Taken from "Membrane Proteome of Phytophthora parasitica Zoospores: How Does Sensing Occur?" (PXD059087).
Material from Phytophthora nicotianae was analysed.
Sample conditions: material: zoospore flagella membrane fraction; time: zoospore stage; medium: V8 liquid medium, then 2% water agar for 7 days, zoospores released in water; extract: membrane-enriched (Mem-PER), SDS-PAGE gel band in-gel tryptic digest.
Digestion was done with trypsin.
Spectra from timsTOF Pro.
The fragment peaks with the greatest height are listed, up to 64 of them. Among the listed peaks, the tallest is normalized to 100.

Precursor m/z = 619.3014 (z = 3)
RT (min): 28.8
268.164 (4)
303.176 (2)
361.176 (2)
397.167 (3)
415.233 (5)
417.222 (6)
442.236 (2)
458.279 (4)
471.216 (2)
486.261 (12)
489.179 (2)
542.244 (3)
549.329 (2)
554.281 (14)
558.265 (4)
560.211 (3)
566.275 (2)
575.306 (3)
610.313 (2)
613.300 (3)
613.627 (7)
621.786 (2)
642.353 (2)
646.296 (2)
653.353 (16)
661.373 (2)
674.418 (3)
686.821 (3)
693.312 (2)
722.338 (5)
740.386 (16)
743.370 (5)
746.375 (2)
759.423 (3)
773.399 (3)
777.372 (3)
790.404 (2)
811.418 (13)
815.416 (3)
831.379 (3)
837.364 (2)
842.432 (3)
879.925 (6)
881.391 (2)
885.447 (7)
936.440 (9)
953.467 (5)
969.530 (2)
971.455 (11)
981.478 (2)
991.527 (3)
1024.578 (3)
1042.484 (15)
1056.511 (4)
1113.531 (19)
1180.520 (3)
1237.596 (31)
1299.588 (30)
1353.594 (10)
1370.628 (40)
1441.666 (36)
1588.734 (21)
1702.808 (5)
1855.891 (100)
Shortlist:
- PGLFAAGEAAC[+57.0215]ASVHGANR (confidence 0.99)
Modified residues: carbamidomethylation on C11; Chemical formula: C78H122N26O25S; Mass error: +1.5 ppm; Explained intensity: 71%; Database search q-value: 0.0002; Observed mass: 1854.882 Da; Stretches of unproven order: G2-L3, G16-R19
Peak annotations: 417.222 y4, 554.281 y5, 653.353 y6, 740.386 y7, 811.418 y8, 971.455 y9, 1042.484 y10, 1113.531 y11, 621.786 y12++, 1299.588 y13, 1370.628 y14, 1441.666 y15, 1588.734 y16, 879.925 y18++, 268.164 b3, 415.233 b4, 743.370 b8, 885.447 b10, 1353.594 y14-NH3, 613.300 precursor-H2O+++, 613.627 precursor-NH3+++, 1855.891 precursor